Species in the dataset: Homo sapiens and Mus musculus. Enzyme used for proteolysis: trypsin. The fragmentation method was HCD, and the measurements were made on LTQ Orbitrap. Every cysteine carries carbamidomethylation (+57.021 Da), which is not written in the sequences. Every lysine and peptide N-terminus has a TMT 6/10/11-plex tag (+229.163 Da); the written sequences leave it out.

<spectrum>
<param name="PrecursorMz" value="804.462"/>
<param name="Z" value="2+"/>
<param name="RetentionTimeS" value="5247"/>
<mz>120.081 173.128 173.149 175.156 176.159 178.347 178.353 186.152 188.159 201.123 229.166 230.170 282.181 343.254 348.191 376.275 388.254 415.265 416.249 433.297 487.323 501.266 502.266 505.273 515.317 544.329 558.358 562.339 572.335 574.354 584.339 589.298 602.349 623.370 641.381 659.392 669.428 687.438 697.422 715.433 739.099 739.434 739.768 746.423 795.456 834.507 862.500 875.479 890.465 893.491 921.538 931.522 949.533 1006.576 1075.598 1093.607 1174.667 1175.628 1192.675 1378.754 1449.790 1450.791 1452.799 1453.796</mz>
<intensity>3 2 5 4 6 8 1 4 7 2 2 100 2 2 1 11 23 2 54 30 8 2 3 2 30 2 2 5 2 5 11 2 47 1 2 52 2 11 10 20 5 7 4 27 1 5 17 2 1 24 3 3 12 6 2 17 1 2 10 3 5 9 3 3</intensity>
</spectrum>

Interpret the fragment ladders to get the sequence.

The precursor's neutral mass is 1606.909 Da, given m/z 804.462 and charge 2+.

From a start of water plus a proton (19.018), the y ions read from the C-terminal end:
y1 376.275: +357.257 = K(+229.16)
y2 433.297: +57.022 = G
y3 562.339: +129.042 = E
y4 659.392: +97.053 = P
y5 746.423: +87.031 = S
y6 893.491: +147.068 = F
y7 1006.576: +113.085 = L/I
y8 1093.607: +87.031 = S
y9 1192.675: +99.068 = V
Last y ion to MH+: 415.24 = W with the terminal +229.16

The b series goes from the N-terminus, and its starting value is a proton (1.007):
b1 416.249: +415.242 = W with the terminal +229.16
b2 515.317: +99.068 = V
b3 602.349: +87.032 = S
b4 715.433: +113.084 = L/I
b5 862.500: +147.067 = F
b6 949.533: +87.033 = S
b8 1175.628: +226.095 = a mass that would fit E + P
Remainder from the last b ion to MH+ minus water: 414.28 = a mass that would fit G + K(+229.16)

The matched peptide reads WVSIFSPEGK and has a calculated mass of 1606.912 Da. The mass differences alone cannot distinguish L from I.

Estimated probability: 99%
Labelled peaks: 120.081: immonium F; 173.128: internal SI-CO; 201.123: internal SI; 230.170: cleaved tag; 348.191: internal SIF; 376.275: y1; 388.254: a1; 416.249: b1; 433.297: y2; 487.323: a2; 515.317: b2; 544.329: y3-H2O; 562.339: y3; 574.354: a3; 584.339: b3-H2O; 602.349: b3; 641.381: y4-H2O; 659.392: y4; 687.438: a4; 697.422: b4-H2O; 715.433: b4; 746.423: y5; 795.456: precursor-H2O++; 834.507: a5; 862.500: b5; 875.479: y6-H2O; 893.491: y6; 921.538: a6; 931.522: b6-H2O; 949.533: b6; 1006.576: y7; 1075.598: y8-H2O; 1093.607: y8; 1174.667: y9-H2O; 1175.628: b8; 1192.675: y9